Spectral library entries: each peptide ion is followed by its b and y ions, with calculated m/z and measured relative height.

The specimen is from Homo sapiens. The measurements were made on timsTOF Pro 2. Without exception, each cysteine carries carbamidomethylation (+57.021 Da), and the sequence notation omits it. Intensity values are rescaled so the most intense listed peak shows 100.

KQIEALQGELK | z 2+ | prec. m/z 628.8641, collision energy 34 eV
370.2449 61% (b3)
446.2609 65% (y4)
499.2875 65% (b4)
574.3195 21% (y5)
683.4086 48% (b6)
687.4036 100% (y6)
758.4407 40% (y7)
811.4672 37% (b7)
887.4833 45% (y8)
997.5313 26% (b9)
1000.5673 44% (y9)
1110.6154 70% (b10)
1128.6260 15% (y10)

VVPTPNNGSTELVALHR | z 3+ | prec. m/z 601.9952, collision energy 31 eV
298.1874 100% (y5^2)
425.2619 67% (y3)
496.2990 60% (y4)
595.3674 42% (y5)
704.3706 73% (y13^2)
708.4515 81% (y6)
754.8944 60% (y14^2)
803.4208 77% (y15^2)
837.4941 27% (y7)

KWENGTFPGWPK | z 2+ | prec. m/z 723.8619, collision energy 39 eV
244.1656 45% (y2)
444.2242 89% (b3)
584.3191 54% (y5)
832.4352 64% (y7)
863.4046 29% (b7)
889.4567 80% (y8)
1003.4996 51% (y9)
1017.4789 40% (b9)
1132.5422 46% (y10)
1203.5582 72% (b10)
1318.6215 100% (y11)

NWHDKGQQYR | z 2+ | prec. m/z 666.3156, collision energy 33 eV
338.1823 96% (y2)
594.2994 52% (y4)
651.3209 100% (y5)
681.3104 85% (b5)
994.4490 84% (b8)
1031.5017 97% (y8)

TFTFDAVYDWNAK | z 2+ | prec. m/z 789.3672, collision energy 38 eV
518.2722 43% (y4)
612.2664 49% (b5)
633.2991 47% (y5)
683.3035 35% (b6)
782.3719 44% (b7)
796.3624 33% (y6)
895.4308 39% (y7)
966.4680 100% (y8)
1060.4622 37% (b9)
1081.4949 42% (y9)
1228.5634 77% (y10)
1329.6110 17% (y11)

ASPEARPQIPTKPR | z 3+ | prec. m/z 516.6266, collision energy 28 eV
400.2667 62% (y3)
582.3540 97% (y10^2)
598.3671 97% (y5)
638.8541 94% (b12^2)
646.8753 100% (y11^2)
695.4017 72% (y12^2)

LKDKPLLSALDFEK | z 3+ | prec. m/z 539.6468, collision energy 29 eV
404.7682 100% (b7^2)
423.2238 33% (y3)
483.8028 75% (b9^2)
485.3082 56% (b4)
538.2507 31% (y4)
540.3448 39% (b10^2)
566.8160 58% (y10^2)
582.3610 65% (b5)
651.3348 73% (y5)
688.3770 84% (y12^2)
695.4450 54% (b6)
722.3719 64% (y6)
752.4245 92% (y13^2)
808.5291 12% (b7)
809.4039 44% (y7)
895.5612 44% (b8)
922.4880 38% (y8)
966.5983 49% (b9)
1132.6249 10% (y10)

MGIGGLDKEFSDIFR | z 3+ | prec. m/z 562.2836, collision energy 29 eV
302.1533 58% (b3)
319.1689 44% (y5^2)
435.2714 45% (y3)
521.2719 63% (y8^2)
578.7853 32% (y9^2)
637.3304 54% (y5)
663.8381 39% (y11^2)
692.3488 100% (y12^2)
748.8908 61% (y13^2)
777.4016 52% (y14^2)
784.3988 42% (y6)
901.4448 38% (b9)
913.4414 53% (y7)
1156.5634 51% (y9)
1383.6903 18% (y12)

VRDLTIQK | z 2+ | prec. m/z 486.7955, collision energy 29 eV
371.2037 42% (b3)
388.2554 27% (y3)
484.2878 15% (b4)
489.3031 78% (y4)
585.3355 100% (b5)
602.3872 23% (y5)
698.4196 89% (b6)
717.4141 56% (y6)
826.4781 61% (b7)

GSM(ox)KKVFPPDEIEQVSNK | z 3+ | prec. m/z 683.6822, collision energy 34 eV
261.1557 58% (y2)
352.6823 56% (y6^2)
409.2243 100% (y7^2)
473.7456 60% (y8^2)
552.2813 42% (b10^2)
616.8026 60% (b11^2)
673.3447 71% (b12^2)
704.3574 34% (y6)
817.4414 25% (y7)
851.4294 32% (b15^2)
894.9455 31% (b16^2)
946.4840 22% (y8)
951.9669 37% (b17^2)
952.9930 72% (y16^2)
1103.5554 34% (b10)
1232.5980 43% (b11)
1345.6820 21% (b12)
1474.7246 4% (b13)

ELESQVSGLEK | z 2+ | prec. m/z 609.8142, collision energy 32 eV
446.2609 100% (y4)
533.2930 74% (y5)
587.2672 43% (b5)
632.3614 39% (y6)
760.4199 49% (y7)
847.4520 50% (y8)
976.4946 41% (y9)